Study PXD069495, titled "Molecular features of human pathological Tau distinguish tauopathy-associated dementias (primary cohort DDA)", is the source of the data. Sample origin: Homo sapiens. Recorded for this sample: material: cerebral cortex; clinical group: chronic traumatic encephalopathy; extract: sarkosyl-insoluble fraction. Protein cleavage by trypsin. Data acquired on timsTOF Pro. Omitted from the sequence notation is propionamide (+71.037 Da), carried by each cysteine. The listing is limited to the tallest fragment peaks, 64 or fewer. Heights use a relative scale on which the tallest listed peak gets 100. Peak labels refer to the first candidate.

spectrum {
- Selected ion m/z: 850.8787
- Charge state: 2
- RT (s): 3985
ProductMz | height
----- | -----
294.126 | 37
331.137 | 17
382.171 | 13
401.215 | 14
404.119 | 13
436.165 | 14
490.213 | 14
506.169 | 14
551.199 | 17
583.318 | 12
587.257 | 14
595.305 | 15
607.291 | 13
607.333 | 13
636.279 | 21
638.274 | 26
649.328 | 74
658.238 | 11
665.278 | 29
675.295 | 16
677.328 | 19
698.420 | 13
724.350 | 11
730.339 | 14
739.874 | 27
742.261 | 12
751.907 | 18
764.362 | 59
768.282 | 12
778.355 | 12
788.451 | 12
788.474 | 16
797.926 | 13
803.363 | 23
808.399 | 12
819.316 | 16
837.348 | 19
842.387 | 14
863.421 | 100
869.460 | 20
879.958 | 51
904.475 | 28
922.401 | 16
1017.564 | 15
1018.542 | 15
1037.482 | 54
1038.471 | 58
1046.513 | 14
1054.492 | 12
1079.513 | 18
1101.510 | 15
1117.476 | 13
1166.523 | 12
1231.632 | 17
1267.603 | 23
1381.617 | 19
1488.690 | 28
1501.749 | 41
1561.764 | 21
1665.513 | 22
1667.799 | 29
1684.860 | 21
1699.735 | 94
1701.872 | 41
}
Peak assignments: a2 294.126, b3 436.165, b4 551.199, y5 649.328, y6 764.362, y7 863.421, y8 1037.482
Proposed sequence: FCNDLCVDPTEFR
Match probability: 0.99
Modifications: only the fixed ones | Error: +5.5 ppm | Source protein: DCN1-like protein 3 (DCUN1D3, Q8IWE4) | Organism: Homo sapiens | Observed mass: 1699.743 Da | Stretches of unproven order: F1-N3, P9-R13